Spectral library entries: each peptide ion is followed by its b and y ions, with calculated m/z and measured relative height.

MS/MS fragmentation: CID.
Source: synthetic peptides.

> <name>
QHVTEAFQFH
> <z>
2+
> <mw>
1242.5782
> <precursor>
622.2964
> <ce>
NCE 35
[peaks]
266.125=120 [b2]
298.145=40 [b5²⁺]
303.145=250 [y2]
325.158=40 [y5²⁺]
365.193=160 [b3]
389.680=30 [y6²⁺]
407.198=20 [b7²⁺]
431.204=390 [y3]
440.203=20 [y7²⁺]
466.241=70 [b4]
471.227=40 [b8²⁺]
489.738=60 [y8²⁺]
544.762=110 [b9²⁺]
558.267=240 [y9²⁺]
578.272=959 [y4]
595.283=360 [b5]
649.309=999 [y5]
666.321=90 [b6]
778.352=320 [y6]
813.389=80 [b7]
879.400=979 [y7]
941.448=60 [b8]
978.468=679 [y8]
1088.516=150 [b9]
1115.527=30 [y9]

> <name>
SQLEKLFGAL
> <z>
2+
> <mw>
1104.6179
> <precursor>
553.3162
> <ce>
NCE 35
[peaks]
203.139=95 [y2]
216.098=63 [b2]
260.160=285 [y3]
329.182=95 [b3]
389.229=63 [y7²⁺]
407.229=476 [y4]
423.740=32 [b7²⁺]
445.771=127 [y8²⁺]
452.250=32 [b8²⁺]
458.225=285 [b4]
487.769=999 [b9²⁺]
509.800=127 [y9²⁺]
520.313=95 [y5]
586.320=95 [b5]
648.408=396 [y6]
699.404=476 [b6]
777.451=602 [y7]
846.472=967 [b7]
890.535=143 [y8]
903.493=127 [b8]
974.531=491 [b9]

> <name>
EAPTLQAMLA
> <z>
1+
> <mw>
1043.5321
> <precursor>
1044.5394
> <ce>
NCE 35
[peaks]
533.275=30 [y5]
640.330=30 [b6]
646.359=10 [y6]
711.367=100 [b7]
842.408=300 [b8]
844.460=210 [y8]
955.492=999 [b9]

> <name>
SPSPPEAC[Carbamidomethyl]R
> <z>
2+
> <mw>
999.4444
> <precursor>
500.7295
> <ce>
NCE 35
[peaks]
175.119=150 [y1]
185.092=300 [b2]
268.118=40 [y4²⁺]
272.124=190 [b3]
316.645=240 [y5²⁺]
335.150=40 [y2]
365.171=999 [y6²⁺]
369.177=170 [b4]
406.187=110 [y3]
408.687=849 [y7²⁺]
457.213=310 [y8²⁺]
466.230=150 [b5]
535.229=80 [y4]
595.272=70 [b6]
632.282=410 [y5]
666.309=50 [b7]
729.335=470 [y6]
816.367=190 [y7]
826.340=60 [b8]

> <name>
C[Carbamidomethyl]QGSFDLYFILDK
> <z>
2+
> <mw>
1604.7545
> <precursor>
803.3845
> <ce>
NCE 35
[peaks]
262.140=68 [y2]
289.096=150 [b2]
346.118=55 [b3]
375.224=246 [y3]
433.150=68 [b4]
488.308=233 [y4]
580.218=27 [b5]
630.829=14 [y10²⁺]
635.376=397 [y5]
695.245=82 [b6]
723.369=27 [y12²⁺]
798.440=27 [y6]
911.524=233 [y7]
971.393=96 [b8]
1026.551=424 [y8]
1118.461=96 [b9]
1173.619=410 [y9]
1231.545=150 [b10]
1260.651=205 [y10]
1317.672=999 [y11]
1344.629=68 [b11]
1459.656=55 [b12]

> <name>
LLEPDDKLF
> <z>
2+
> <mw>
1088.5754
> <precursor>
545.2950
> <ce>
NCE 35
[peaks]
166.086=80 [y1]
227.175=440 [b2]
279.170=40 [y2]
319.163=20 [y5²⁺]
356.218=380 [b3]
367.690=30 [y6²⁺]
407.265=30 [y3]
432.211=150 [y7²⁺]
462.755=70 [b8²⁺]
488.753=290 [y8²⁺]
522.292=230 [y4]
568.298=30 [b5]
637.319=10 [y5]
683.325=80 [b6]
734.372=999 [y6]
811.420=70 [b7]
863.415=390 [y7]
924.504=260 [b8]
976.499=20 [y8]

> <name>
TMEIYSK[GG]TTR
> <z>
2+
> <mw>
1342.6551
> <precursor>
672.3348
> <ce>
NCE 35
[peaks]
233.095=130 [b2]
276.167=50 [y2]
353.696=20 [y5²⁺]
362.138=360 [b3]
377.214=160 [y3]
435.227=60 [y6²⁺]
475.222=190 [b4]
484.231=30 [b7²⁺]
491.769=30 [y7²⁺]
556.291=330 [y8²⁺]
619.352=170 [y4]
621.811=80 [y9²⁺]
638.285=100 [b5]
706.384=569 [y5]
725.317=20 [b6]
869.448=999 [y6]
967.455=70 [b7]
982.532=370 [y7]
1068.503=50 [b8]
1111.574=270 [y8]
1169.551=60 [b9]

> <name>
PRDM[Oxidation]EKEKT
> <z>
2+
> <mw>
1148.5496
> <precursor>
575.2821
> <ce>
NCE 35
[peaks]
248.160=40 [y2]
254.161=20 [b2]
369.188=70 [b3]
377.203=20 [y3]
387.184=10 [b6²⁺]
451.705=110 [b7²⁺]
505.298=40 [y4]
515.753=999 [b8²⁺]
516.224=529 [b4]
645.266=60 [b5]
773.361=140 [b6]
781.376=40 [y6]
896.403=20 [y7]
902.404=180 [b7]

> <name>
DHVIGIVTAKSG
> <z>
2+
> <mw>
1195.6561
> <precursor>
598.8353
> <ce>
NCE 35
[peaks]
253.093=639 [b2]
291.166=120 [y3]
352.162=899 [b3]
362.203=90 [y4]
367.713=20 [b7²⁺]
418.237=20 [b8²⁺]
453.756=10 [b9²⁺]
463.251=230 [y5]
465.246=340 [b4]
517.803=220 [b10²⁺]
522.267=140 [b5]
541.322=200 [y11²⁺]
561.319=470 [b11²⁺]
562.320=360 [y6]
635.351=390 [b6]
675.404=110 [y7]
732.425=789 [y8]
734.420=380 [b7]
835.467=160 [b8]
845.509=999 [y9]
906.504=340 [b9]
944.578=529 [y10]
1034.599=80 [b10]

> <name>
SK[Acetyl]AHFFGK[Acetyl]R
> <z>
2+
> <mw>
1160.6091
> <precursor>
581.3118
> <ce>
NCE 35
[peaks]
175.119=130 [y1]
233.624=20 [b4²⁺]
258.145=210 [b2]
275.161=20 [y4²⁺]
307.158=10 [b5²⁺]
329.182=440 [b3]
345.224=110 [y2]
348.695=20 [y5²⁺]
380.692=30 [b6²⁺]
402.246=370 [y3]
409.203=50 [b7²⁺]
417.224=440 [y6²⁺]
452.743=370 [y7²⁺]
466.241=380 [b4]
494.256=639 [b8²⁺]
537.796=160 [y8²⁺]
549.314=999 [y4]
613.309=320 [b5]
696.383=969 [y5]
760.378=250 [b6]
817.399=70 [b7]
833.442=979 [y6]
904.479=899 [y7]
987.505=360 [b8]